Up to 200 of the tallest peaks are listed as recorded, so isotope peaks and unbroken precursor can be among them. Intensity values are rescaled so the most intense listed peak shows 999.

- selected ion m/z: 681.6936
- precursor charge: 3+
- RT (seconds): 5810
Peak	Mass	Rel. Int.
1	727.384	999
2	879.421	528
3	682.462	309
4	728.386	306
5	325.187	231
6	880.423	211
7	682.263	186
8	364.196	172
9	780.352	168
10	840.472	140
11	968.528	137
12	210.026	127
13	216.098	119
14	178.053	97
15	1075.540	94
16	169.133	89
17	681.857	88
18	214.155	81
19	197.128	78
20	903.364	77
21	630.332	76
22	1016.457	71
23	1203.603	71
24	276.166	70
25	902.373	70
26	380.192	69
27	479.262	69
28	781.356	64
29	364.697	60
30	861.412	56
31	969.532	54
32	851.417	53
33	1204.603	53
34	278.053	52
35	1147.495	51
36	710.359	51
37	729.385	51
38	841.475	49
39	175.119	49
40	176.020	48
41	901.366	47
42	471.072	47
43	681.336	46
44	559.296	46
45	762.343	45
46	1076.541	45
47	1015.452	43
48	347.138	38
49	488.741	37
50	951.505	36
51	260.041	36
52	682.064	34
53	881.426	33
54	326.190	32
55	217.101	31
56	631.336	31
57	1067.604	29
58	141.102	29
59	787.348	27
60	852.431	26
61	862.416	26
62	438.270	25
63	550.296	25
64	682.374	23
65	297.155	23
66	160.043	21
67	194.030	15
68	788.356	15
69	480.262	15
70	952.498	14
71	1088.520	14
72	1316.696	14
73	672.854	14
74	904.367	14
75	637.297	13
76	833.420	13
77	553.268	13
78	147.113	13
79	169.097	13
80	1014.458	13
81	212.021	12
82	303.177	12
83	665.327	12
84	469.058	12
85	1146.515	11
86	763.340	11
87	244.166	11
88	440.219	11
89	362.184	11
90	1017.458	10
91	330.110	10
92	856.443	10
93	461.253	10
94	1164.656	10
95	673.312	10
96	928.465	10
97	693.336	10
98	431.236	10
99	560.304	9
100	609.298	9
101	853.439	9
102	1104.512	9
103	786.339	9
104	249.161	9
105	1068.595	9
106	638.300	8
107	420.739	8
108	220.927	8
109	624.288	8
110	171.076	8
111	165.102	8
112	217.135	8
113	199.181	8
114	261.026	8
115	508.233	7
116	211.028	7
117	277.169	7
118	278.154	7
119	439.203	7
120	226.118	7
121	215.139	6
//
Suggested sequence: EIHVADDVPVQIPAQQQR - 0.99
Calculated monoisotopic mass: 2042.0545 Da | Matched intensity: 66% | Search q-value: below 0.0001 | Residues whose order the peaks leave open: E1-H3
Fragment annotation: 141.102 is int PA-CO, 169.097 is int PA, 169.133 is int VP-CO, 175.119 is y1, 197.128 is int VP, 215.139 is a2, 297.155 is int PAQ, 303.177 is y2, 325.187 is int PVQ, 326.190 is int PVQ isotope, 362.184 is b3-H2O, 364.196 is y6²⁺, 364.697 is y6²⁺ isotope, 380.192 is b3, 420.739 is y7²⁺, 431.236 is y3, 438.270 is int PVQI, 440.219 is b8²⁺, 461.253 is b4-H2O, 479.262 is b4, 480.262 is b4 isotope, 488.741 is b9²⁺, 550.296 is b5, 559.296 is y4, 560.304 is y4 isotope, 630.332 is y5, 631.336 is y5 isotope, 665.327 is b6, 710.359 is y6-NH3, 727.384 is y6, 728.386 is y6 isotope, 729.385 is y6 2nd isotope, 762.343 is b7-H2O, 763.340 is b7-H2O isotope, 780.352 is b7, 781.356 is b7 isotope, 840.472 is y7, 841.475 is y7 isotope, 861.412 is b8-H2O, 862.416 is b8-H2O isotope, 879.421 is b8, 880.423 is b8 isotope, 881.426 is b8 2nd isotope, 951.505 is y8-NH3, 968.528 is y8, 969.532 is y8 isotope, 1067.604 is y9, 1075.540 is b10, 1076.541 is b10 isotope, 1164.656 is y10, 1203.603 is b11, 1204.603 is b11 isotope, 1316.696 is b12

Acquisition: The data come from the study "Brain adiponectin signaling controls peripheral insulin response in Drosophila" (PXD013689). The specimen is from Drosophila melanogaster. Conditions of this sample: material: whole larvae lysate; extract: anti-Myc immunoprecipitation. The protease here was trypsin. Instrument used: Q Exactive.